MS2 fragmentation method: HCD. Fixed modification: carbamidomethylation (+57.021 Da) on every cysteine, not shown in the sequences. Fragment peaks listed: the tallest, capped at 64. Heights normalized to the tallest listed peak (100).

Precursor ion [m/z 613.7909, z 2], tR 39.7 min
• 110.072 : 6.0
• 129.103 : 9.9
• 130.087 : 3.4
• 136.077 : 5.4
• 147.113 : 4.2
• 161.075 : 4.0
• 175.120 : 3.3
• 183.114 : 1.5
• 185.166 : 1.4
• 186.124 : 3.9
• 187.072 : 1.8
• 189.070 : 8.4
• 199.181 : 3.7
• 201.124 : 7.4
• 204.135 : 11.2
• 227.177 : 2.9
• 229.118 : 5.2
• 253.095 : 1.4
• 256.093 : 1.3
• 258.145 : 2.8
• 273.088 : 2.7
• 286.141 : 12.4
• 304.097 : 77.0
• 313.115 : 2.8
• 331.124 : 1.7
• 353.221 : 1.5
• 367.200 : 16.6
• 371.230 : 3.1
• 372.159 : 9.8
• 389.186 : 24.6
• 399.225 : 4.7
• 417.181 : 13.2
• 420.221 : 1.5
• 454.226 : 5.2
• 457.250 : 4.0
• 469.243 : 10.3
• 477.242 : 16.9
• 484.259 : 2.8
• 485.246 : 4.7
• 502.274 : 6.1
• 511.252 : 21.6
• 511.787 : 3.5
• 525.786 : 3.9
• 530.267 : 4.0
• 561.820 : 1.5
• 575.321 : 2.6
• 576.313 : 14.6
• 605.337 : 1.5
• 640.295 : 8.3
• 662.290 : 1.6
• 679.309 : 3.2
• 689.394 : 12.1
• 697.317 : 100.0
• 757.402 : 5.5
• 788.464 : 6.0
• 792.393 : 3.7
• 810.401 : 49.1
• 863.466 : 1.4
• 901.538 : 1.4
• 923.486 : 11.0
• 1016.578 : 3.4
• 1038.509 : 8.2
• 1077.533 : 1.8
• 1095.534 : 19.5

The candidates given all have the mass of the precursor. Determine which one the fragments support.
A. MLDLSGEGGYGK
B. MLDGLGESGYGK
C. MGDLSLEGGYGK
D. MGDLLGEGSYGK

D. Number of matched b and y ions: 4 for A, 10 for B, 10 for C and 15 for D.

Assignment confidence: very strong, 99%
Identified fragments: {"147.113": "y(1)", "204.135": "y(2)", "367.200": "y(3)", "454.226": "y(4)", "511.252": "y(5)", "640.295": "y(6)", "697.317": "y(7)", "810.401": "y(8)", "923.486": "y(9)", "1038.509": "y(10)", "1095.534": "y(11)", "189.070": "b(2)", "304.097": "b(3)", "417.181": "b(4)", "530.267": "b(5)", "129.103": "y(1)-H2O", "130.087": "y(1)-NH3", "186.124": "y(2)-H2O", "679.309": "y(7)-H2O", "792.393": "y(8)-H2O", "1077.533": "y(11)-H2O", "161.075": "a(2)", "389.186": "a(4)", "502.274": "a(5)", "187.072": "internal GE", "199.181": "internal LL-CO", "201.124": "internal DL-CO", "227.177": "internal LL", "229.118": "internal DL", "286.141": "internal GDL", "331.124": "internal GEGS", "399.225": "internal GDLL", "136.077": "Y immonium"}